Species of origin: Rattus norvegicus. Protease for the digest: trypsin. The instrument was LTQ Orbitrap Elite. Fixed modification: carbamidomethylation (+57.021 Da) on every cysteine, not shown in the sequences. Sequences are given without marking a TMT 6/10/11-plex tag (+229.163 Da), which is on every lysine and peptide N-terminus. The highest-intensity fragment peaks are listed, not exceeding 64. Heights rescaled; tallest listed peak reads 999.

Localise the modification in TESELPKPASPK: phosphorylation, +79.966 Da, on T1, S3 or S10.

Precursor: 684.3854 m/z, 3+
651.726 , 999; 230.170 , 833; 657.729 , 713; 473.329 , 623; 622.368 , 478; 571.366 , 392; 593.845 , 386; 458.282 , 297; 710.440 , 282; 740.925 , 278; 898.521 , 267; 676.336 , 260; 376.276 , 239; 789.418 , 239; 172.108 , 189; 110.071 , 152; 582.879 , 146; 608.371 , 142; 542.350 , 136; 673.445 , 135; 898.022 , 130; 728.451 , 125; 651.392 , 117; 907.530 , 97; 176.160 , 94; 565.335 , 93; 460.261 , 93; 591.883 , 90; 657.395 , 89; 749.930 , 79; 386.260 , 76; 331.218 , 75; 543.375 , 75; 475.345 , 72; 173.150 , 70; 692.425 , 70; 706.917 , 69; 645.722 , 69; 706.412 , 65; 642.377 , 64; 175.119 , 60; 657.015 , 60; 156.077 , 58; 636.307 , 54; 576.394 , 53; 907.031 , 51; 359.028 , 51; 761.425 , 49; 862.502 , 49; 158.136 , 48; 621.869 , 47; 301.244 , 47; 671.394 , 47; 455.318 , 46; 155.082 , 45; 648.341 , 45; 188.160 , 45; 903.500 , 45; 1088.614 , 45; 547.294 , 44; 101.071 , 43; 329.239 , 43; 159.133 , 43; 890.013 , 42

Looking at b7 2+ at 622.368, b4 at 676.336 and b5 at 789.418, the match is with S10, not with S3. Evidence: b7 2+ at 622.368, b4 at 676.336 and b5 at 789.418. Fits S10. Does not fit T1. The modification is on S10: TESELPKPAS[+79.9663]PK.

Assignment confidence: near certain, 99%
Peaks accounted for:
230.17,tag ion
331.22,b1
376.28,y1
455.32,y2-H2O
460.26,b2
473.33,y2
542.35,y3-H3PO4
547.29,b3
582.88,y7-H3PO4 2+
622.37,b7 2+
648.34,a4
651.73,prec-H3PO4 3+
676.34,b4
706.41,b9 2+
706.92,b9 2+ M+1
710.44,y5-H3PO4
740.93,b10-H3PO4 2+
761.43,a5
789.42,b5